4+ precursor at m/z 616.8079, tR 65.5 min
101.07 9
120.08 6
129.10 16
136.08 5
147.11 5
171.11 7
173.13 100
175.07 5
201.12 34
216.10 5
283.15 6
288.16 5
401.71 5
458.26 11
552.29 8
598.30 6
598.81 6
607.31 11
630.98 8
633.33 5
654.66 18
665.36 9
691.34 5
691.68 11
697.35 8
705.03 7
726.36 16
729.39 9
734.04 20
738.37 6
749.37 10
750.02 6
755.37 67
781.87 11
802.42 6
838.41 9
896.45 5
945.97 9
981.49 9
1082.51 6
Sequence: SLSSQASKLGEQM(ox)ADLHLYNQK
Estimated confidence: 99%
Elemental formula: C104H170N30O37S
Theoretical neutral mass: 2463.2064 Da
Bond coverage: 11 of 21
Protein match: Fructosamine-3-kinase (FN3K, Q9H479)
Residues: 95-116
Observed mass: 2463.202 Da
Order not shown by the fragments: S1-L2, S7-K8, G10-D15, L18-Q21
Annotation: {"Imm-Q": 101.07, "y1-H2O": 129.10, "Imm-Y": 136.08, "y1": 147.11, "internal-LG": 171.11, "a2": 173.13, "internal-SS": 175.07, "b2": 201.12, "internal-SQ": 216.10, "b3": 288.16, "y6++": 401.71, "y7++": 458.26, "y16+++": 630.98, "y17+++": 654.66, "y5": 665.36, "y18+++": 697.35, "y19+++": 726.36, "y20+++": 755.37, "y13++": 781.87, "y6": 802.42, "y14++": 838.41, "y16++": 945.97, "y17++": 981.49}

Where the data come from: The sample was prepared from Homo sapiens. The digesting enzyme was trypsin. Method used for fragmentation: HCD.